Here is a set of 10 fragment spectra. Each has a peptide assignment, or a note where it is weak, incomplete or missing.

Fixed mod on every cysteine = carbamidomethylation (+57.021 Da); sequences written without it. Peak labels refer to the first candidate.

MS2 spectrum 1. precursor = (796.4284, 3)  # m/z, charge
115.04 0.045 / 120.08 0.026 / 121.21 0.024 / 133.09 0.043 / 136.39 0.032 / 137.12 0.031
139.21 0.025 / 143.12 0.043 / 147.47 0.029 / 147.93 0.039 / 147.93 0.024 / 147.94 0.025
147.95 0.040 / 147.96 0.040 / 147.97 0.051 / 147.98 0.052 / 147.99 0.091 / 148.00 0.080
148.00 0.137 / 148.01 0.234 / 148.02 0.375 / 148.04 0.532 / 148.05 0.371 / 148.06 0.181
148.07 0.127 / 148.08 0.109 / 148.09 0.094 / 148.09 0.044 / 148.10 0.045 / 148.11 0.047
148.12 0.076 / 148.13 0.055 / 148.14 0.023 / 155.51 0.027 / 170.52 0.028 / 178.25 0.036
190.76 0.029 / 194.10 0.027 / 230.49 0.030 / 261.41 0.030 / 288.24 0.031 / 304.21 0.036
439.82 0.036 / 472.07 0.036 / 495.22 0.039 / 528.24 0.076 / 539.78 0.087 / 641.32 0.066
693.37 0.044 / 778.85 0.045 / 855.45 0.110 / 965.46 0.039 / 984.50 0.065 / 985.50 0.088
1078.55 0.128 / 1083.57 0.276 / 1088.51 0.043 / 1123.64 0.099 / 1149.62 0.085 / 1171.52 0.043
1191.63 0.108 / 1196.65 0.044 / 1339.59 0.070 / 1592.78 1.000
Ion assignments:
y9 1083.57
b11 1078.55
y7 855.45
b12 1191.63
b11^2+ 539.78
y4 528.24
y5 641.32
y8 984.50
y10 1196.65
a2 143.12
b10 965.46
y1-18 137.12
Interpretation: VAESCK[Label:13C(6)15N(2)]PGAGLLLVETLLDEEK[Label:13C(6)15N(2)], fairly confident, 90%
PTMs: a heavy SILAC label on K6 and a heavy SILAC label on K22
Molecular formula: C91[13C]12H175N21[15N]4O36S
Calculated mass: 2386.2636 Da
Mass error: -0.1 ppm
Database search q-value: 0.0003

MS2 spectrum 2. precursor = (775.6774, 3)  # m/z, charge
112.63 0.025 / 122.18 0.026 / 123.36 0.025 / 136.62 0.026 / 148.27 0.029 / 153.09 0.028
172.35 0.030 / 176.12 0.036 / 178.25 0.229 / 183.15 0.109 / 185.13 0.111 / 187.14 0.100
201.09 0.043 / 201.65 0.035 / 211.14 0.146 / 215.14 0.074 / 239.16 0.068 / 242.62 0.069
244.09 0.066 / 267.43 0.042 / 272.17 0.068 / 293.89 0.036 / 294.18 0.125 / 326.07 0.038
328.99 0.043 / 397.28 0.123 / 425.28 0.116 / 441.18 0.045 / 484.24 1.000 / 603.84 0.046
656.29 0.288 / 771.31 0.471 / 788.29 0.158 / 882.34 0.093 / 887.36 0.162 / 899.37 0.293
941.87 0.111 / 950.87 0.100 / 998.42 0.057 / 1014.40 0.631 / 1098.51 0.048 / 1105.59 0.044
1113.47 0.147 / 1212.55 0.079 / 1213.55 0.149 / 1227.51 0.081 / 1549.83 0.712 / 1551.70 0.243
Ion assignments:
y4 484.24
y9 1014.40
y7 771.31
y8 899.37
y6 656.29
y10 1113.47
internal PL 211.14
b3-18 294.18
a4 397.28
b4 425.28
y17-18^2+ 941.87
y1 185.13
internal PL-28 183.15
y17^2+ 950.87
a2 187.14
y8-17 882.34
y11 1227.51
b11 1212.55
b2 215.14
y4^2+ 242.62
internal DQ 244.09
y18-18^2+ 998.42
b10 1098.51
y8-18^2+ 441.18
Interpretation: LTPLPEDNSMNVDQDGDPSDR[Label:13C(6)15N(4)], confident, 99%
PTMs: a heavy SILAC label on R21
Molecular formula: C87[13C]6H147N23[15N]4O40S
Calculated mass: 2324.0102 Da
Mass error: +0.1 ppm
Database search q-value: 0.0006

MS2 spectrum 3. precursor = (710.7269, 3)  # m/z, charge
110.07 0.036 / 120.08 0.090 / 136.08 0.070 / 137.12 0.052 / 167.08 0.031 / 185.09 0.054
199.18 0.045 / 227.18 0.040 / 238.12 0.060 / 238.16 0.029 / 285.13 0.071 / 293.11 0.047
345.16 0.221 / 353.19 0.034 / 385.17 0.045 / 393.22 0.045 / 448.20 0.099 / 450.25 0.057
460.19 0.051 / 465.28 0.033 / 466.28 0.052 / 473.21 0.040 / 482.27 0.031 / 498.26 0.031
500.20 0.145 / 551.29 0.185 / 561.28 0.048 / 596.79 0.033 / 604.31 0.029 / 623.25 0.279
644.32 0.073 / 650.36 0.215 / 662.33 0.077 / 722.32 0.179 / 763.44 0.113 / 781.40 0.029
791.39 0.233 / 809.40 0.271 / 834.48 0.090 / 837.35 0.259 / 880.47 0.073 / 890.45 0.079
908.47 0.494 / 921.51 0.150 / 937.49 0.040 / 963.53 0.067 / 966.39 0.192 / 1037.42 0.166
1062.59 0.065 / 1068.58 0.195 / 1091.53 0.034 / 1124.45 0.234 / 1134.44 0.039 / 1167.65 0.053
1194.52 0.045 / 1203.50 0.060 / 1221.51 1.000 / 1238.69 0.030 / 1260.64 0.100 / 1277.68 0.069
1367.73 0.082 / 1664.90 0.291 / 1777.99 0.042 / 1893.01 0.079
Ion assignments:
y16 1664.90
y6 650.36
y10 1068.58
y5 551.29
y9 921.51
b7 763.44
y8 834.48
F immonium 120.08
b13 1367.73
y18 1893.01
b9 963.53
b10 1062.59
y4 450.25
y11 1167.65
b4 466.28
y3 393.22
y17 1777.99
H immonium 110.07
b3 353.19
b9^2+ 482.27
internal PVTEA 498.26
y12 1238.69
b2 238.16
Interpretation: TK[Label:13C(6)15N(2)]DLPVTEAVFSALVTGHAR[Label:13C(6)15N(4)], confident, 99%
PTMs: a heavy SILAC label on K2 and a heavy SILAC label on R20
Molecular formula: C82[13C]12H154N20[15N]6O29
Calculated mass: 2129.1600 Da
Mass error: -0.5 ppm
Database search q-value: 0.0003

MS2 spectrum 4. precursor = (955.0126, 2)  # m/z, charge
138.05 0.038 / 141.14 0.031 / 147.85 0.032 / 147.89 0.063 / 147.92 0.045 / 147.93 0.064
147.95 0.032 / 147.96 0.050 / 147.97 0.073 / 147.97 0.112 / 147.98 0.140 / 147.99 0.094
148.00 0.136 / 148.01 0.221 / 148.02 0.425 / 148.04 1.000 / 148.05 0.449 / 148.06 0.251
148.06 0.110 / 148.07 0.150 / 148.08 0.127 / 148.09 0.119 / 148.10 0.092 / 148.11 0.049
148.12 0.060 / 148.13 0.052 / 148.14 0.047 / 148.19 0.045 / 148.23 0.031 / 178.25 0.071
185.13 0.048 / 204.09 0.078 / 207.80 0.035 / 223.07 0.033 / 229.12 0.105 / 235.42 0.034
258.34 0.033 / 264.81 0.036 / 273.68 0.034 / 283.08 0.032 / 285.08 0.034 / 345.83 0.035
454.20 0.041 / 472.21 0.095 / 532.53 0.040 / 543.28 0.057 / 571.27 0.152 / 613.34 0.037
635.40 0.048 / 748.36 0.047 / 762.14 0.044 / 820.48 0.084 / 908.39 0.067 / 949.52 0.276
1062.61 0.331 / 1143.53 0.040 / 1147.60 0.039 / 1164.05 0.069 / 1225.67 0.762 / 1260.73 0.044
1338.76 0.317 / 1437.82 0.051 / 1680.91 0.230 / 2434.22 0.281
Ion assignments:
y11 1225.67
y10 1062.61
y12 1338.76
y9 949.52
y16 1680.91
b6 571.27
b2 229.12
b5 472.21
y8 820.48
a6 543.28
y13 1437.82
y1 185.13
y6 635.40
b5-18 454.20
y11^2+ 613.34
Interpretation: VEAGDVIYIEANSGAVK[Label:13C(6)15N(2)]R[Label:13C(6)15N(4)], confident, 99%
PTMs: a heavy SILAC label on K17 and a heavy SILAC label on R18
Molecular formula: C70[13C]12H135N17[15N]6O28
Calculated mass: 1908.0072 Da
Mass error: +1.8 ppm
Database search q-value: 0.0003

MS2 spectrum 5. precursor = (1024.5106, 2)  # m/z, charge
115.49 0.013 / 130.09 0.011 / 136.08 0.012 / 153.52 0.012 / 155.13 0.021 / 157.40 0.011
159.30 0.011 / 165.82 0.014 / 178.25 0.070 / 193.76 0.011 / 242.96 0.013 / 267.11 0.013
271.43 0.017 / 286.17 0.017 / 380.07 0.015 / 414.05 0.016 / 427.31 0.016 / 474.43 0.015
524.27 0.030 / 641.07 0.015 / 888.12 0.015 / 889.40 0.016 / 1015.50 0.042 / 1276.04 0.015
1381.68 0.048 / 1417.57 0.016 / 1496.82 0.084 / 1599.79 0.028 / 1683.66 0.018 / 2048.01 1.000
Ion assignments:
prec 2048.01
b12 1381.68
prec-18^2+ 1015.50
b4 524.27
b14 1599.79
y1 155.13
y2 286.17
Y immonium 136.08
Interpretation: R[Label:13C(6)15N(4)]LEDLSESIVNDFAYMK[Label:13C(6)15N(2)], fairly confident, 90%
PTMs: a heavy SILAC label on R1 and a heavy SILAC label on K17
Molecular formula: C77[13C]12H140N16[15N]6O30S
Calculated mass: 2047.0051 Da
Mass error: +0.8 ppm
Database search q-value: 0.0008

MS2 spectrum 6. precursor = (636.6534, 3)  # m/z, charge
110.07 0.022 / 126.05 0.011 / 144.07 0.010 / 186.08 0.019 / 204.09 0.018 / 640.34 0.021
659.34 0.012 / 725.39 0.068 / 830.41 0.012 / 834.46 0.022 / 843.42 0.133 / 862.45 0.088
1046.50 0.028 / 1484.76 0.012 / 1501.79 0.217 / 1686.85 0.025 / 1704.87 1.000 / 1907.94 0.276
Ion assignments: none
Interpretation: no reliable match

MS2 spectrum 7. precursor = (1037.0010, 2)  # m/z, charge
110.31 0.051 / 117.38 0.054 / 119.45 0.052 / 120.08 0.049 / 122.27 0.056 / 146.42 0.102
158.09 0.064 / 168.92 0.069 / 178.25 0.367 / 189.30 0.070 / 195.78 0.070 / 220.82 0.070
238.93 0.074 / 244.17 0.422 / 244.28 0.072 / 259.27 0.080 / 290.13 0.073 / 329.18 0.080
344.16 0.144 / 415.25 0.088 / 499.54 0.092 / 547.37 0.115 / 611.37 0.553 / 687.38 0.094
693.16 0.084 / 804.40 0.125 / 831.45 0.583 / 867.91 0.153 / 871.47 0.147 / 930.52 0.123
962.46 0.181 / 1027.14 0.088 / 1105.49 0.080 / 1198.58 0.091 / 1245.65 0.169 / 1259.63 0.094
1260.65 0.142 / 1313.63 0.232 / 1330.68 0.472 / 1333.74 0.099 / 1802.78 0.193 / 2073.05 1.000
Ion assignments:
y7 831.45
y5 611.37
y12 1330.68
internal PVM[Oxidation] 344.16
y8 930.52
y5-64 547.37
y11 1259.63
y3 415.25
Interpretation: DVDDGLQAAEEVGYPVM[Oxidation]IK[Label:13C(6)15N(2)], fairly confident, 90%
PTMs: oxidation on M17 and a heavy SILAC label on K19
Molecular formula: C83[13C]6H141N19[15N]2O33S
Calculated mass: 2071.9863 Da
Mass error: +0.5 ppm
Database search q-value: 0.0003

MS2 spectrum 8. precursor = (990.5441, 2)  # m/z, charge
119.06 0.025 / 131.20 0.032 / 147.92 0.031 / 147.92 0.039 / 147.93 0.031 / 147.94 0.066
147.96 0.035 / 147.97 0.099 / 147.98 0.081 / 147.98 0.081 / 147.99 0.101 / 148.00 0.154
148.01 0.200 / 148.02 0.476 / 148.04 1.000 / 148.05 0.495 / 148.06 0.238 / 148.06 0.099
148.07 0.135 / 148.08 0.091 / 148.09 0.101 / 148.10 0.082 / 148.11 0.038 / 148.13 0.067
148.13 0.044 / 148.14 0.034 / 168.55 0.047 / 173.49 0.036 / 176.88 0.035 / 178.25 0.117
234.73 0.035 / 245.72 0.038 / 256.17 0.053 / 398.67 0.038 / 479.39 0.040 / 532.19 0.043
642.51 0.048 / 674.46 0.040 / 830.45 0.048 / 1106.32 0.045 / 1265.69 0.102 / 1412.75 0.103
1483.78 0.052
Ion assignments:
y13 1412.75
y12 1265.69
b3 256.17
y14 1483.78
Interpretation: IAALQAFADQLIAAGHYAK[Label:13C(6)15N(2)], tentative, 60%

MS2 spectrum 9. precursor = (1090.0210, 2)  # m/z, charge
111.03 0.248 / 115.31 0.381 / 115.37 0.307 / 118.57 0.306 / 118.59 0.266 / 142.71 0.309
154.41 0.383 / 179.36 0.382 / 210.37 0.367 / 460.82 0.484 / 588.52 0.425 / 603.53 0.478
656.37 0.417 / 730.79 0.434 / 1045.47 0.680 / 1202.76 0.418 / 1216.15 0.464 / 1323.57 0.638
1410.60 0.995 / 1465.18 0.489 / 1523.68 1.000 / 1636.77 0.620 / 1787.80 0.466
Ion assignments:
y13 1523.68
y12 1410.60
y9 1045.47
y11 1323.57
y14 1636.77
b7 656.37
Interpretation: LSDGGLLLSYDGSSYTTYMK[Label:13C(6)15N(2)], fairly confident, 90%
PTMs: a heavy SILAC label on K20
Molecular formula: C90[13C]6H147N19[15N]2O34S
Calculated mass: 2178.0282 Da
Mass error: -0.3 ppm
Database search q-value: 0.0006

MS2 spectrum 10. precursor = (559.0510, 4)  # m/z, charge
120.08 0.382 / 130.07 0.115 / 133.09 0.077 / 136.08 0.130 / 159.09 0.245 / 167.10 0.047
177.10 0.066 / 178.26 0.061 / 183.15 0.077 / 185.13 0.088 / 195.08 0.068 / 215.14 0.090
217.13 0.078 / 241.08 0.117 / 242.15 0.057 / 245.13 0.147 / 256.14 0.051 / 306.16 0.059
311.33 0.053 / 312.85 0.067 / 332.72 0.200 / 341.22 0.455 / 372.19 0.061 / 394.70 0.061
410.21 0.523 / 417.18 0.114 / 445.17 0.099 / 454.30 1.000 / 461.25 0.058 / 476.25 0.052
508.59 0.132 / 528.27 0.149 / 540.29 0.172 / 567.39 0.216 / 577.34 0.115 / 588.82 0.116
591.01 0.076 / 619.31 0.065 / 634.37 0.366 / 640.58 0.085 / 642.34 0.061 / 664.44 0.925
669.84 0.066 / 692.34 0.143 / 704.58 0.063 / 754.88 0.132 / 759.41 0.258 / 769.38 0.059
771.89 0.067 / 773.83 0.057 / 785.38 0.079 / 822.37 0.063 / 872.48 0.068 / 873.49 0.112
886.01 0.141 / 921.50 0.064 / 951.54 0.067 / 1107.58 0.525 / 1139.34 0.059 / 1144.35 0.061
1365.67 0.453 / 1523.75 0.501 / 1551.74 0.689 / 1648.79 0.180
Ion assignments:
y4 454.30
y6 664.44
b12-18 1551.74
y3 341.22
b11-18 1365.67
F immonium 120.08
W immonium 159.09
y5 567.39
y6^2+ 332.72
b13-18 1648.79
b9-18^2+ 528.27
internal FP 245.13
b11^2+ 692.34
y14^2+ 886.01
Y immonium 136.08
b2-18 241.08
b4-18 445.17
y1 185.13
b12^2+ 785.38
internal FP-28 217.13
y14^3+ 591.01
y2 242.15
Interpretation: EEGFPIR[Label:13C(6)15N(4)]PHYFWPLLVGR[Label:13C(6)15N(4)], fairly confident, 90%
PTMs: a heavy SILAC label on R7 and a heavy SILAC label on R18
Molecular formula: C96[13C]12H153N19[15N]8O24
Calculated mass: 2232.1747 Da
Mass error: +0.1 ppm
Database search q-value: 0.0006

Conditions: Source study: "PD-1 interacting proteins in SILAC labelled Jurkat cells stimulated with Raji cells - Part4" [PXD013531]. The sample analysed here came from Homo sapiens. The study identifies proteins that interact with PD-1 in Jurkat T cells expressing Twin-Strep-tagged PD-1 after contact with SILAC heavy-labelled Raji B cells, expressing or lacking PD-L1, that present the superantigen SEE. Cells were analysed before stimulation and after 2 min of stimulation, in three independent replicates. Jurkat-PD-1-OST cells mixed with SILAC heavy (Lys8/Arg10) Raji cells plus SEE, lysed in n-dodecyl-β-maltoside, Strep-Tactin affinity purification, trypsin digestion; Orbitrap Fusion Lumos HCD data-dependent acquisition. The digesting enzyme was trypsin. The instrument used was Orbitrap Fusion Lumos. The peak lists were processed by MaxQuant, which moves fragments of known charge to their 1+ m/z.